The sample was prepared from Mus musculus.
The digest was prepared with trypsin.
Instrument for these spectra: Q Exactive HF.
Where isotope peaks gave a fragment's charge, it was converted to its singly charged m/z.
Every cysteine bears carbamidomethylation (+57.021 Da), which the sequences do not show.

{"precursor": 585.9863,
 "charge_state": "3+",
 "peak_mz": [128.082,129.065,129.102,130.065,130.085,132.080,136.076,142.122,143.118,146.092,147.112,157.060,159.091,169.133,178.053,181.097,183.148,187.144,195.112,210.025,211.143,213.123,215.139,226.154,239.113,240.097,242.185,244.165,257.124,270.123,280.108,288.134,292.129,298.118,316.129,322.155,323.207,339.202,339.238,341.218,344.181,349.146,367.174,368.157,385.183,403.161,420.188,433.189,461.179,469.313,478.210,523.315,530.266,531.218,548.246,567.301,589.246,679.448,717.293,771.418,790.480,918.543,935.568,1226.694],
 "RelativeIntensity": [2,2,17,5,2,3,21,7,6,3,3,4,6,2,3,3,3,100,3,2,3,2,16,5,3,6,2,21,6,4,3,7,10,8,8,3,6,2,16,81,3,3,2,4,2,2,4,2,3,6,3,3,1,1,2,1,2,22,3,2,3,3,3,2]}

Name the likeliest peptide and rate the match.
TIEWYQQQPLKPPK [confident, 99%]

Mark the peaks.
ion	m/z
y1 +K	147.112
y2 +P	244.165
y3 +P	341.218
y4 +K	469.313
y6 +PL	679.448
y8 +QQ	935.568
y10 +YQ	1226.694
b2 +TI	215.139
b3 +E	344.181
b4 +W	530.266
y1-H2O	129.102
y1-NH3	130.085
y2-H2O	226.154
y3-H2O	323.207
y7-NH3	790.480
y8-NH3	918.543
a2	187.144
internal-PL-CO	183.148
internal-PP	195.112
internal-PL	211.143
internal-LK	242.185
internal-QQ	257.124
internal-EW-CO	288.134
internal-YQ	292.129
internal-EW-H2O	298.118
internal-EW	316.129
internal-QPL	339.202
internal-PLK	339.238
internal-QQQ	385.183
internal-YQQ	420.188
internal-WYQ	478.210
internal-YQQQ	548.246
Imm-Y	136.076
Imm-W	159.091

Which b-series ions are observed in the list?
b2, b3 and b4.